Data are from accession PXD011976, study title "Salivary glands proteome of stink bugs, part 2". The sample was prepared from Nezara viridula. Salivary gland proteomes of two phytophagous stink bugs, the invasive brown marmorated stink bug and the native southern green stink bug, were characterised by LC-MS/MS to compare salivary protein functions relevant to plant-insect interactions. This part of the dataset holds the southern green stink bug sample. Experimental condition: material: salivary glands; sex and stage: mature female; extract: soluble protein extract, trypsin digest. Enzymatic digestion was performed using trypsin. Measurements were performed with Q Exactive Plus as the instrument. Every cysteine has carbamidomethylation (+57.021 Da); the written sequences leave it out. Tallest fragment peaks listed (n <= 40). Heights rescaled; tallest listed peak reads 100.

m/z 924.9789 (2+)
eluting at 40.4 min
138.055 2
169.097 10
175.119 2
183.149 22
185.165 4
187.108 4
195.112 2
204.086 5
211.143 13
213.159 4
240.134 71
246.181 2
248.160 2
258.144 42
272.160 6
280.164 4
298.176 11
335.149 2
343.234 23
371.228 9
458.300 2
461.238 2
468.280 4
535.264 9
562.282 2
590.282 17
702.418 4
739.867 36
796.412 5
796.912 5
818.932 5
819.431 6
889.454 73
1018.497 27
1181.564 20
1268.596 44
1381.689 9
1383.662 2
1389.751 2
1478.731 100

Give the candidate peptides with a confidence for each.
  VSALPISYEPSAVSICR (prob. 0.99)

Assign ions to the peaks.
| m/z | ion |
|---|---|
| 169.097 | b2-H2O |
| 175.119 | y1 |
| 183.149 | internal LP-CO |
| 187.108 | b2 |
| 211.143 | internal LP |
| 240.134 | b3-H2O |
| 258.144 | b3 |
| 272.160 | internal SAL |
| 280.164 | internal PIS-H2O |
| 298.176 | internal PIS |
| 335.149 | y2 |
| 343.234 | a4 |
| 371.228 | b4 |
| 461.238 | internal PISY |
| 468.280 | b5 |
| 535.264 | y4 |
| 590.282 | internal PISYE |
| 739.867 | y13++ |
| 796.412 | y14++ |
| 796.912 | y14++ isotope |
| 889.454 | y8 |
| 1018.497 | y9 |
| 1181.564 | y10 |
| 1268.596 | y11 |
| 1381.689 | y12 |
| 1478.731 | y13 |

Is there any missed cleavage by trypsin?
No.

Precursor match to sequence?
Error -1.0 ppm vs. calculated m/z 924.9798.

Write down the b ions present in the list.
b2, b3, b4 and b5.

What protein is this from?
Actin-interacting protein 1 (NEZAVI_LOCUS8595, A0A9P0MNC7), residues 432 to 448.